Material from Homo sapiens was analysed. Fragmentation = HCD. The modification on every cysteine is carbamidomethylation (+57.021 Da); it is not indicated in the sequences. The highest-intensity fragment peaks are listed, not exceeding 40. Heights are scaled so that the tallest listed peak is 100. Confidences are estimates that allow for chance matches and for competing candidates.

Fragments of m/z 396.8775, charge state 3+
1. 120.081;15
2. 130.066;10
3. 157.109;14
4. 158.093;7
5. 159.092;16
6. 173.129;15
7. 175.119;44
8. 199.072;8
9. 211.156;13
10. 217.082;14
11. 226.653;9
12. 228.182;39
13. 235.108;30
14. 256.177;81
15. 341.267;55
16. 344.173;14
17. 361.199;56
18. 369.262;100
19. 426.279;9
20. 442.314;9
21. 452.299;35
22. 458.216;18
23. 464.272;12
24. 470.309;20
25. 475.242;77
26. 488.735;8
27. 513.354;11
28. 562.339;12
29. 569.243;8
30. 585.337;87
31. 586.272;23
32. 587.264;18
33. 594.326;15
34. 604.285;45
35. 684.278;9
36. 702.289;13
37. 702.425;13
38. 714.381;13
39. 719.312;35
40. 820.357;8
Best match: RVITDENWR [0.99]
PTMs: none | Molecular formula: C51H81N17O16 | Error: +5.0 ppm | Residues the ladder does not order: R1-V2
Explained peaks:
1. 120.081;15 (?)
2. 130.066;10 (?)
3. 157.109;14 (y1-H2O)
4. 158.093;7 (y1-NH3)
5. 159.092;16 (imm W)
6. 173.129;15 (?)
7. 175.119;44 (y1)
8. 199.072;8 (internal TD-H2O)
9. 211.156;13 (?)
10. 217.082;14 (internal TD)
11. 226.653;9 (b4-H2O(2+))
12. 228.182;39 (a2)
13. 235.108;30 (?)
14. 256.177;81 (b2)
15. 341.267;55 (a3)
16. 344.173;14 (y2-NH3)
17. 361.199;56 (y2)
18. 369.262;100 (b3)
19. 426.279;9 (?)
20. 442.314;9 (a4)
21. 452.299;35 (b4-H2O)
22. 458.216;18 (y3-NH3)
23. 464.272;12 (?)
24. 470.309;20 (b4)
25. 475.242;77 (y3)
26. 488.735;8 (?)
27. 513.354;11 (?)
28. 562.339;12 (?)
29. 569.243;8 (?)
30. 585.337;87 (b5)
31. 586.272;23 (y4-H2O)
32. 587.264;18 (y4-NH3)
33. 594.326;15 (?)
34. 604.285;45 (y4)
35. 684.278;9 (?)
36. 702.289;13 (y5-NH3)
37. 702.425;13 (?)
38. 714.381;13 (b6)
39. 719.312;35 (y5)
40. 820.357;8 (y6)